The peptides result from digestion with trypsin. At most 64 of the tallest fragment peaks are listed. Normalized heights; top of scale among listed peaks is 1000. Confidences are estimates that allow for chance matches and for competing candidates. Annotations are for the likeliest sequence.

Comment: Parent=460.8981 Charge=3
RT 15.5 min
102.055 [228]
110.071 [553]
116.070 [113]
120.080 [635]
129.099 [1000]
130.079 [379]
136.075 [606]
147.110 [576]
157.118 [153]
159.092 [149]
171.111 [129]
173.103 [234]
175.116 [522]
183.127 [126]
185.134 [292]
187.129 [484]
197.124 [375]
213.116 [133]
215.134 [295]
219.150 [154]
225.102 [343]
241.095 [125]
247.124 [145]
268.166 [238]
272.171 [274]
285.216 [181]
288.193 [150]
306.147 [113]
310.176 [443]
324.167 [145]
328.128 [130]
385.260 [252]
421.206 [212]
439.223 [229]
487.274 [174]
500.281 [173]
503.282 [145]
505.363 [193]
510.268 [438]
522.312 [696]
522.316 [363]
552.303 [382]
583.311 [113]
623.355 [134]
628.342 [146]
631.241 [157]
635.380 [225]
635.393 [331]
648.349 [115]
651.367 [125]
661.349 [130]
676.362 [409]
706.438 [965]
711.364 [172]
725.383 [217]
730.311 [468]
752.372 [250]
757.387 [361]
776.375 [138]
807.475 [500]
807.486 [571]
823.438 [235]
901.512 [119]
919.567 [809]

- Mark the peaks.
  {"147.110": "y1 +K", "310.176": "y2 +Y", "439.223": "y3 +E", "552.303": "y4 +L", "651.367": "y5 +V", "324.167": "b3 +VSH", "730.311": "b6 +YQD", "421.206": "y3-18", "102.055": "imm E", "110.071": "imm H", "136.075": "imm Y"}

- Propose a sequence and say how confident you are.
  1) VSHYQDVLEYK | 99%

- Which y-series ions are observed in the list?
  y1, y2, y3, y4 and y5.

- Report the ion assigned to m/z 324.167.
  The peak at m/z 324.167 is b3: the first 3 residues (VSH), charge 1+.